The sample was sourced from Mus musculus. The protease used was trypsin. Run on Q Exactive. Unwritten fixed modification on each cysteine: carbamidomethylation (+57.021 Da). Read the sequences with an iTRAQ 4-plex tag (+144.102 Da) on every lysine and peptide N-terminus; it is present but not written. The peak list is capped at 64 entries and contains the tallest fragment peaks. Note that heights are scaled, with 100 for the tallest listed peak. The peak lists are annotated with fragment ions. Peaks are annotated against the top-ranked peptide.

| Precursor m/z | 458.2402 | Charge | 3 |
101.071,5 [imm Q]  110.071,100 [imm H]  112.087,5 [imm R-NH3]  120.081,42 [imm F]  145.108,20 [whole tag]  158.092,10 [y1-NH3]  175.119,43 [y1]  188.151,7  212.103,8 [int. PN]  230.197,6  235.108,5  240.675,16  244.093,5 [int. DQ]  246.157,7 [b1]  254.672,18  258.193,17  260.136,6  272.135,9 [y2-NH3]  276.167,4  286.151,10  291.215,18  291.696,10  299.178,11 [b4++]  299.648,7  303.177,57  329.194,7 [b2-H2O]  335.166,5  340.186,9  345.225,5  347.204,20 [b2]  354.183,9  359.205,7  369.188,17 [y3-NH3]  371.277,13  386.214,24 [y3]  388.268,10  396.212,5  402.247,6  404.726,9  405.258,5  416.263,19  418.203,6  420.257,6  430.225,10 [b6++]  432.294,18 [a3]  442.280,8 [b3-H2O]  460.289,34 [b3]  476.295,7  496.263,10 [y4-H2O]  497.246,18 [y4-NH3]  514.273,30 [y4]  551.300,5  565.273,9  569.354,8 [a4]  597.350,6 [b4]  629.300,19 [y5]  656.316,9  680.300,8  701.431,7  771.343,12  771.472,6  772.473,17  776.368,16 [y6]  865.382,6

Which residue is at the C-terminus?
Arginine, written R.

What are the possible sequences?
TTLHFDQPNR
Conf.: 99%
Other contenders: none close

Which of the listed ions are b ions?
b1, b2, b3, b4 and b6.

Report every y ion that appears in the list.
y1, y3, y4, y5 and y6.